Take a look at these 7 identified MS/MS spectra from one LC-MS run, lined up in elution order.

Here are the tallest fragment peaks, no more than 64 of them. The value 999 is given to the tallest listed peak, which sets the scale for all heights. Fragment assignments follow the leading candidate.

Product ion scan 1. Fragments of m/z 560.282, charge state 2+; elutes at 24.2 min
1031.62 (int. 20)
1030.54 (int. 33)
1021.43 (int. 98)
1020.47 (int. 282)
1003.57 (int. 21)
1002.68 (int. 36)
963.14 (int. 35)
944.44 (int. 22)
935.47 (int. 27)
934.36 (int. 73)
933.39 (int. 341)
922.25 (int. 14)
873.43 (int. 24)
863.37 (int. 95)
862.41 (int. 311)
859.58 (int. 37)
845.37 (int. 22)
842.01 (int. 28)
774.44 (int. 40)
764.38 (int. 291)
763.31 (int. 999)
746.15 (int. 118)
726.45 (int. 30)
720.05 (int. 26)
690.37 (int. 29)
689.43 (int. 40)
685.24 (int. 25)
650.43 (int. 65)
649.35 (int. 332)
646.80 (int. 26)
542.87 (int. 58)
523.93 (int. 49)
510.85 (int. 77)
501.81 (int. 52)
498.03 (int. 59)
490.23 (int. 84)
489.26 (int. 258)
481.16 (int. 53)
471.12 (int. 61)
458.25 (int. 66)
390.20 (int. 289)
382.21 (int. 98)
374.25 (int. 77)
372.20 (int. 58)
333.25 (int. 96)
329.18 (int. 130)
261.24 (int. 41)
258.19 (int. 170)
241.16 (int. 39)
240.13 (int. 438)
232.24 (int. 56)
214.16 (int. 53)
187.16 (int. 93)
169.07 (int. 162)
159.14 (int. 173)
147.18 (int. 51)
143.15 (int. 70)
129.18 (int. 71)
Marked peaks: y2 +GR at 232.24 | y3 +T at 333.25 | y4 +G at 390.20 | y5 +V at 489.26 | y6 +C[+57.0215] at 649.35 | y7 +N at 763.31 | y7(2+) at 382.21 | y8 +V at 862.41 | y9 +A at 933.39 | y10 +S at 1020.47 | y10(2+) at 510.85 | b2 +VS at 187.16 | b3 +A at 258.19 | y2-18 at 214.16 | y4-18 at 372.20 | y8-17 at 845.37 | b2-18 at 169.07 | b3-18 at 240.13 | a2 at 159.14 | a4 at 329.18 | y5+i at 490.23 | y6+i at 650.43 | y7+i at 764.38 | y8+i at 863.37 | y9+i at 934.36 | y10+i at 1021.43
Rank 1: VSAVNC[+57.0215]VGTGR - almost certain
Modified residues: carbamidomethylation on C6
Backbone bonds with an ion: 9 of 10
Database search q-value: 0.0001

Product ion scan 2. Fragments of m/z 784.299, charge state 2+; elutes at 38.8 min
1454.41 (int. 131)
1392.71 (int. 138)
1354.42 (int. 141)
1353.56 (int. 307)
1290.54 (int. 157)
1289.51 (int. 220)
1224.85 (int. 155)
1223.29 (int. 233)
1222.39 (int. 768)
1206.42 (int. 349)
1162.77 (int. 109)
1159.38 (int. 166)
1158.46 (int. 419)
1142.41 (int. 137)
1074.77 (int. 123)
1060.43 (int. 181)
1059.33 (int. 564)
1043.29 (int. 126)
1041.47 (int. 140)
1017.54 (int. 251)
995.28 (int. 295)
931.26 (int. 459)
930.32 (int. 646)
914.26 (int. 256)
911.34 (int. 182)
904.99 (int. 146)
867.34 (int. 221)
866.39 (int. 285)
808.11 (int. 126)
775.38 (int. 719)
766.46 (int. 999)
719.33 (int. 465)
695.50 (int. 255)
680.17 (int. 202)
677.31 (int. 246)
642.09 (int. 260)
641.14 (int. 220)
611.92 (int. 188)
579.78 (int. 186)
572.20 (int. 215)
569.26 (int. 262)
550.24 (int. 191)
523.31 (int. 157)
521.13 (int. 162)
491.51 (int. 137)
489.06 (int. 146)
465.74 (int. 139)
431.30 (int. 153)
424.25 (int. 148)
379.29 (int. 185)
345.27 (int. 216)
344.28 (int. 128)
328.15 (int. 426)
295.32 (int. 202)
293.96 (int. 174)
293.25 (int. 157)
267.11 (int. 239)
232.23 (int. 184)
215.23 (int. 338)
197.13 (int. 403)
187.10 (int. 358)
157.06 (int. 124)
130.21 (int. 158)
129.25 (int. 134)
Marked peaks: y2 +GR at 232.23 | y3 +M[+15.9949] at 379.29 | y5 +DM[+15.9949] at 641.14 | y7 +C[+57.0215]E at 930.32 | y7(2+) at 465.74 | y8 +E at 1059.33 | y9 +Y at 1222.39 | y9(2+) at 611.92 | y10 +M at 1353.56 | y10(2+) at 677.31 | y11 +T at 1454.41 | b2 +IT at 215.23 | y1-18 at 157.06 | b2-18 at 197.13 | b3-18 at 328.15 | a2 at 187.10 | precursor-18(2+) at 775.38 | y7+i at 931.26 | y8+i at 1060.43 | y9+i at 1223.29 | y10+i at 1354.42
Rank 1: ITMYEC[+57.0215]EDM[+15.9949]M[+15.9949]GR - almost certain
Modified residues: carbamidomethylation on C6, oxidation on M9 and oxidation on M10
Backbone bonds with an ion: 8 of 11
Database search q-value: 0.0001

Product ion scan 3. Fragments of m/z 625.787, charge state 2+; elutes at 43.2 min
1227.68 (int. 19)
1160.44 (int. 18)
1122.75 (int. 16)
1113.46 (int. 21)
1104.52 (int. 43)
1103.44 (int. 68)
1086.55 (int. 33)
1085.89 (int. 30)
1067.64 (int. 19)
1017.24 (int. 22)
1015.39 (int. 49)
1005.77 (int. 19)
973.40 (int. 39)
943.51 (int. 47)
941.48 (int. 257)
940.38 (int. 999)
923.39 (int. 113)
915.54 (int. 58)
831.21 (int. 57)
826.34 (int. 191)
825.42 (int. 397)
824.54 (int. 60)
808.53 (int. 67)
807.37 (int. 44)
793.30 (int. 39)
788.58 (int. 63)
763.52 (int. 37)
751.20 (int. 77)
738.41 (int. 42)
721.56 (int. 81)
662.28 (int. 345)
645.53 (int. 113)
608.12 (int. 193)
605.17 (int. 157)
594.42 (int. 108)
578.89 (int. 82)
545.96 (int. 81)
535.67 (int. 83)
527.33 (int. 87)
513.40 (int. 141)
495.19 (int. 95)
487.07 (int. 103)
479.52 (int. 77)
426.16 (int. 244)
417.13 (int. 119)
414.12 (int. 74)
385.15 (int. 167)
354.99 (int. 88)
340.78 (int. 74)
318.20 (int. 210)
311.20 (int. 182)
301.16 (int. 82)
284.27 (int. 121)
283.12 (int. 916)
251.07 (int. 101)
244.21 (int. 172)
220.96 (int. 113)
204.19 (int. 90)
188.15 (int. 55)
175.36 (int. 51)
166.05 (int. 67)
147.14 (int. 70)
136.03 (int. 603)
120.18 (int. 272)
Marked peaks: y1 +K at 147.14 | y2 +G at 204.19 | y3 +N at 318.20 | y4 +V at 417.13 | y6 +ST at 605.17 | y7 +G at 662.28 | y8 +Y at 825.42 | y9 +D at 940.38 | y10 +Y at 1103.44 | b2 +FY at 311.20 | b3 +D at 426.16 | y3-17 at 301.16 | y8-18 at 807.37 | y9-17 at 923.39 | a2 at 283.12 | Imm-Y at 136.03 | y8+i at 826.34 | y9+i at 941.48
Rank 1: FYDYGSTVNGK - almost certain
Modified residues: none
Backbone bonds with an ion: 9 of 10
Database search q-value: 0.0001

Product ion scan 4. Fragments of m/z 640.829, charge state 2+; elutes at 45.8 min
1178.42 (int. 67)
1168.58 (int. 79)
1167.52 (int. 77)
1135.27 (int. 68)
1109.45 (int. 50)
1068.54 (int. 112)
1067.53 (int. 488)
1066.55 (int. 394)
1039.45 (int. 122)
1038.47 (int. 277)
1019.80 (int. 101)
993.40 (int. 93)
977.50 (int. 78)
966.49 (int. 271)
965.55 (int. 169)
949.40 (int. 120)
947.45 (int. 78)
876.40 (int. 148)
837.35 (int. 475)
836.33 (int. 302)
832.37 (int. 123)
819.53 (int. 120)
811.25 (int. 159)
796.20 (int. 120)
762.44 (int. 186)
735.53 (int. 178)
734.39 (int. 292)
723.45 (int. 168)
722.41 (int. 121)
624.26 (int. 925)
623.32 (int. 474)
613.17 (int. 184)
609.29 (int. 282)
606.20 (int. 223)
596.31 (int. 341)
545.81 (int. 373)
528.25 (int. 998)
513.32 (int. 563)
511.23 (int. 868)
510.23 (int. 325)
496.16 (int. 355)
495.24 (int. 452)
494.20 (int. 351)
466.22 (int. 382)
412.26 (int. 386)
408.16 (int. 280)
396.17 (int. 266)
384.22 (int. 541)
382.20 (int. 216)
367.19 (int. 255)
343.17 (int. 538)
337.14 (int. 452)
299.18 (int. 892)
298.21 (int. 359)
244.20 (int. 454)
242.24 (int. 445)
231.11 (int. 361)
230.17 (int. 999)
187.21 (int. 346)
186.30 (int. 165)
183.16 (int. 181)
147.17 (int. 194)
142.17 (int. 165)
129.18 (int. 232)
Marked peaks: y1 +K at 147.17 | y3 +NF at 408.16 | y4 +S at 495.24 | y5 +N at 609.29 | y6 +I at 722.41 | y7 +N at 836.33 | y8 +E at 965.55 | y9 +T at 1066.55 | y10 +T at 1167.52 | y1-18 at 129.18 | y8-18 at 947.45 | b3-18 at 298.21 | a2 at 187.21
Rank 1: LTTENINSNFK - highly likely
Modified residues: none
Backbone bonds with an ion: 9 of 10
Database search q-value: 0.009

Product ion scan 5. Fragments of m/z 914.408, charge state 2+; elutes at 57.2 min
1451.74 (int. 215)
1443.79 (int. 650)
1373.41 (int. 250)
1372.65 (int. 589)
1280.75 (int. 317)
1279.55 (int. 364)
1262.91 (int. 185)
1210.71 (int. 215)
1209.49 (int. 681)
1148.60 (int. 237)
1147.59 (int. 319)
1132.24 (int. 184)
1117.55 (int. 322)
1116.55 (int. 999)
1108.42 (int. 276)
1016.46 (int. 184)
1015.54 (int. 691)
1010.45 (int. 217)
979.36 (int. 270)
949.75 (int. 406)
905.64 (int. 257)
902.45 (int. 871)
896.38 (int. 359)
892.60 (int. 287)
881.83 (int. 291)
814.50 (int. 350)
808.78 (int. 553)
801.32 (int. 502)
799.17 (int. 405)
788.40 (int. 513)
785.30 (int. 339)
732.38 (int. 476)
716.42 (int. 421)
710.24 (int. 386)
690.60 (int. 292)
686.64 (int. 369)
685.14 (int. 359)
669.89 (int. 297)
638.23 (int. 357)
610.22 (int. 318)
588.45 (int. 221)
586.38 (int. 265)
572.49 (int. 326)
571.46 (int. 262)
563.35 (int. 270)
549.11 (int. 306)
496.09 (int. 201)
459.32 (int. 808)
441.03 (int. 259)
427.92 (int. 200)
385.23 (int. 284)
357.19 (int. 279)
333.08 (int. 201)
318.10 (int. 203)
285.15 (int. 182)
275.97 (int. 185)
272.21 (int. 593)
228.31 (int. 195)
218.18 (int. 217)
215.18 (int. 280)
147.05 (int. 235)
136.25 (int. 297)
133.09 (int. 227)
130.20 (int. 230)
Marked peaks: y1 +K at 147.05 | y5 at 459.32 | y8 +VEN at 801.32 | y9 +T at 902.45 | y10 +L at 1015.54 | y11 +T at 1116.55 | y12 +Y at 1279.55 | y14 +GD at 1451.74 | b5 at 549.11 | b10-18 at 1108.42 | a7 at 785.30 | precursor-18(2+) at 905.64 | Imm-Y at 136.25 | y10+i at 1016.46 | y11+i at 1117.55
Rank 1: TDC[+57.0215]GDYTLTVENPAGSK - almost certain
Modified residues: carbamidomethylation on C3
Backbone bonds with an ion: 8 of 16
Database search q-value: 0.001

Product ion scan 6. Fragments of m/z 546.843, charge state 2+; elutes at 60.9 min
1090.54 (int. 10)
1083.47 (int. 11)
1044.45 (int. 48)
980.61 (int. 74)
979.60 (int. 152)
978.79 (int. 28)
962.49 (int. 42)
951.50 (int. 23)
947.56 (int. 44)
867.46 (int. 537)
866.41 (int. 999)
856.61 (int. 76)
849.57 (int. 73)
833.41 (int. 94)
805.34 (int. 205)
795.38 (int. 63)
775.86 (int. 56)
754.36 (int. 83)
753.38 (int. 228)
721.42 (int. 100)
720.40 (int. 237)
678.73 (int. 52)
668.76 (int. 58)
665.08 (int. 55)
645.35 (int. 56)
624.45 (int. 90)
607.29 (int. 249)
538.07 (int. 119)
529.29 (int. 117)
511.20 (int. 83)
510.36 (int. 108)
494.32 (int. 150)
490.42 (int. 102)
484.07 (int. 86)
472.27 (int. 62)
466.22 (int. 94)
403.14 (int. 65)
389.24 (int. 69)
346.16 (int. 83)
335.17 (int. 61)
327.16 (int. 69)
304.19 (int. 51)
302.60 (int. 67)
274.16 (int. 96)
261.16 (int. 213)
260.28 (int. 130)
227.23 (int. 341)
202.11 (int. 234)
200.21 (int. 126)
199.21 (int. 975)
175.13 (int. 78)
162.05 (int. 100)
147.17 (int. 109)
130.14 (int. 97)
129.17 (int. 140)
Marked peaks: y1 +K at 147.17 | y2 +L at 260.28 | y4 +HI at 510.36 | y5 +N at 624.45 | y6 +E at 753.38 | y7 +L at 866.41 | y8 +I at 979.60 | y8(2+) at 490.42 | b2 +II at 227.23 | b6 at 720.40 | b7 +I at 833.41 | y1-18 at 129.17 | y5-17 at 607.29 | y7-17 at 849.57 | y8-17 at 962.49 | a2 at 199.21 | precursor-18(2+) at 538.07 | b6+i at 721.42 | y6+i at 754.36 | y7+i at 867.46 | y8+i at 980.61
Rank 1: IILENHILK - almost certain
Modified residues: none
Backbone bonds with an ion: 8 of 8
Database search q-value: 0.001

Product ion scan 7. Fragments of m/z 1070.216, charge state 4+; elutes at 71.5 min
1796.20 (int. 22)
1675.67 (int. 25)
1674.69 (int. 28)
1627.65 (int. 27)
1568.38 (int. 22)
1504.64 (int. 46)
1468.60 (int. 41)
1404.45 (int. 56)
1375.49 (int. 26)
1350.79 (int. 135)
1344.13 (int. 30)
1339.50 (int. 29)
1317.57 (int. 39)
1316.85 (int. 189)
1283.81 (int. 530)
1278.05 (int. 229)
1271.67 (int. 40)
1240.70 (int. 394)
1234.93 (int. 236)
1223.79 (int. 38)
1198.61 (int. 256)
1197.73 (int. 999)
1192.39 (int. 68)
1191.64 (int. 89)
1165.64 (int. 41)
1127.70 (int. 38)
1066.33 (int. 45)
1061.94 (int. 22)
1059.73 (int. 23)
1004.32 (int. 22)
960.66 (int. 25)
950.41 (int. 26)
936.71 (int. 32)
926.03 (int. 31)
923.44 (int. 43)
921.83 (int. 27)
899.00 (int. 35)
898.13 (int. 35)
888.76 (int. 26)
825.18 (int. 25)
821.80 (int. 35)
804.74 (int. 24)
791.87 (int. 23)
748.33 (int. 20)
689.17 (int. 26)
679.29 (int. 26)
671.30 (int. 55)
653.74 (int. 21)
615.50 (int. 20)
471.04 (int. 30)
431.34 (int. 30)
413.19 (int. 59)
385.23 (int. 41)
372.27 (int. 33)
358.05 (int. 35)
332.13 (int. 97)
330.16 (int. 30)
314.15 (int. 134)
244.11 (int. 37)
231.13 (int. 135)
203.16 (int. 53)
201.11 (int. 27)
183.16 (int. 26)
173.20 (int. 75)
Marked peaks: y3 +KPK at 372.27 | y5 +KD at 615.50 | y11 at 1375.49 | y14 +AEV at 1674.69 | y27(2+) at 1568.38 | y32(3+) at 1240.70 | b2 +TE at 231.13 | b3 +T at 332.13 | b4 +V at 431.34 | b6 +EE at 689.17 | b3-18 at 314.15 | b4-18 at 413.19 | b6-18 at 671.30 | a2 at 203.16 | y31-18(3+) or y31-17(3+) at 1191.64 | y14+i at 1675.67
Rank 1: TETVEEPIEDEAEAEKEEATEDEAEVEEEEEDKDKPK - highly likely
Modified residues: none
Backbone bonds with an ion: 10 of 36
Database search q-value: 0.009

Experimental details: Organism(s): Danio rerio. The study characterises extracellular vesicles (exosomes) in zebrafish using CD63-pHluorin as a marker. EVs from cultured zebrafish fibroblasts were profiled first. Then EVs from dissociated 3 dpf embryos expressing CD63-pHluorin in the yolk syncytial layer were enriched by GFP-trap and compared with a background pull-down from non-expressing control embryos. Embryos dissociated with collagenase I; exosomes isolated from supernatant by ultracentrifugation; GFP-trap enrichment; nanoLC C18 100 min gradient on Orbitrap Fusion, HCD with ion trap MS2. The sample: material: extracellular vesicles. Digestion of the proteins employed trypsin. Acquired on LTQ Orbitrap with HCD. The fragment scans are low resolution (about ±0.5 m/z).